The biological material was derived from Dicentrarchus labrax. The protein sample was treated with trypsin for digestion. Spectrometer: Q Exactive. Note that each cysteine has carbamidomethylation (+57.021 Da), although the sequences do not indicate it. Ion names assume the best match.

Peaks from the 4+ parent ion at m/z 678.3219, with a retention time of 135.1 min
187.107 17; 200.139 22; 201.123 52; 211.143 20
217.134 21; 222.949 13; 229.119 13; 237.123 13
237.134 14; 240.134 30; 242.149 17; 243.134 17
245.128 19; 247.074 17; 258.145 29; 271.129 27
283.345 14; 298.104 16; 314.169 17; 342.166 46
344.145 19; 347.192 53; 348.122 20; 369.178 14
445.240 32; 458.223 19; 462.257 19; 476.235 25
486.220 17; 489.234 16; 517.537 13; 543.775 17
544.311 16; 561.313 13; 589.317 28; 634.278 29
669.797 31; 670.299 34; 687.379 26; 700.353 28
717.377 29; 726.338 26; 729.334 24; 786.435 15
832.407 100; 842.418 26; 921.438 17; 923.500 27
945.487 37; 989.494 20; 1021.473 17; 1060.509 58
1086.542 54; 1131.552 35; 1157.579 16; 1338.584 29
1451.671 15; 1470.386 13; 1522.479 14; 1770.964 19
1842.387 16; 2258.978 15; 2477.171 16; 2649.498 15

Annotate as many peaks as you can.
240.13: b2-H2O | 258.15: b2 | 314.17: int. LEA | 344.15: int. DID | 347.19: y3 | 348.12: int. TMD | 458.22: y4-H2O | 476.24: y4 | 486.22: int. DQLE | 589.32: y5 | 634.28: b10^2 | 669.80: b11^2 | 670.30: b11^2 13C | 700.35: y6-NH3 | 717.38: y6 | 726.34: b12^2 | 832.41: y7 | 945.49: y8 | 1021.47: b8 | 1060.51: y9 | 1131.55: y10 | 1338.58: b11 | 1451.67: b12

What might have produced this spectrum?
KEKEFEETMDALQADIDQLEAEK
Chance of being right: 0.99
Could also be: none

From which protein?
Dynactin subunit 1 (LOC127379281, A0A8C4EDC8), residues 983 to 1005.

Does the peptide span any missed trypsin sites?
Yes, 2: after K1 and K3.

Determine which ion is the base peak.
For m/z 832.407, the assignment is y7: the last 7 residues (DQLEAEK), charge 1+.

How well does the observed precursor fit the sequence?
The calculated value is m/z 678.3246, and the resulting error is -3.9 ppm.